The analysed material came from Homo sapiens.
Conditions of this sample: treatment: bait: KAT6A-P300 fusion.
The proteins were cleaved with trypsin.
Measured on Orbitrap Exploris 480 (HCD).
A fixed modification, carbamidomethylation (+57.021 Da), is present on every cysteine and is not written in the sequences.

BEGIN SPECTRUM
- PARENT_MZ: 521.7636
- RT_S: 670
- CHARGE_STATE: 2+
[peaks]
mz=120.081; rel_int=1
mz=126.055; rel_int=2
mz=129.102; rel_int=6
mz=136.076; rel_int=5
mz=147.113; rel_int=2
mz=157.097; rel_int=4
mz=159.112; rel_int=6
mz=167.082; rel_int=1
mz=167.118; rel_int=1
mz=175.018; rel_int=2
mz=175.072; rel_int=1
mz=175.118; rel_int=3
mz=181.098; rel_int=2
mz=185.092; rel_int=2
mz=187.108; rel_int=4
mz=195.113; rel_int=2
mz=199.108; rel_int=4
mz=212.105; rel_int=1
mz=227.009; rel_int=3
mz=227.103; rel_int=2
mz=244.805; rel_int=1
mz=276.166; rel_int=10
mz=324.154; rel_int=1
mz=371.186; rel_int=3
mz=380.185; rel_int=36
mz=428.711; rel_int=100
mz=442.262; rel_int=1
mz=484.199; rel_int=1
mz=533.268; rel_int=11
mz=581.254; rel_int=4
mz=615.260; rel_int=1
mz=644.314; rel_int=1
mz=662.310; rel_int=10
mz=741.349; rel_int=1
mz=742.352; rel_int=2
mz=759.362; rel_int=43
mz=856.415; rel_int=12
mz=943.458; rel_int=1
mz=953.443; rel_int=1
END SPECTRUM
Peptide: VSPPEGAETR (secure, 99%)
Molecular formula: C43H71N13O17; Monoisotopic mass: 1041.5091 Da; Explained intensity: 87%; Bond coverage: 6 of 9; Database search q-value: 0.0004; From protein: SURP and G-patch domain-containing protein 1 (SUGP1, Q8IWZ8); Residues the ladder does not order: V1-S2, G6-E8
Fragment matches: 157.097 = internal SP-CO | 159.112 = a2 | 167.082 = internal SP-H2O | 167.118 = internal PP-CO | 175.118 = y1 | 185.092 = internal SP | 187.108 = b2 | 195.113 = internal PP | 199.108 = internal PE-CO | 227.103 = internal PE | 276.166 = y2 | 324.154 = internal PPE | 380.185 = y7++ | 428.711 = y8++ | 533.268 = y5 | 581.254 = internal PPEGAE | 662.310 = y6 | 741.349 = y7-H2O | 759.362 = y7 | 856.415 = y8